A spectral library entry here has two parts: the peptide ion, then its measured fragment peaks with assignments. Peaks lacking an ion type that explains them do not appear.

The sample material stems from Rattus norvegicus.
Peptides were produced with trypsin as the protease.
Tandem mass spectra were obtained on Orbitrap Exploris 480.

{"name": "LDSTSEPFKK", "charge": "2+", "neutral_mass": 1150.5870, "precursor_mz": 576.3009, "MZ": [120.081, 129.102, 147.113, 201.123, 229.118, 275.208, 298.140, 316.150, 373.223, 418.730, 519.330, 630.360, 648.370, 735.404, 836.452, 923.483, 1038.509], "abundance": [16, 100, 34, 33, 37, 12, 6, 5, 22, 5, 43, 6, 5, 25, 15, 49, 34], "ann": ["F immonium", "y1-18", "y1", "a2", "b2", "y2", "b3-18", "b3", "int(PFK)", "y7^2", "y4", "y5-18", "y5", "y6", "y7", "y8", "y9"]}
Confidence in the match: very high, 99%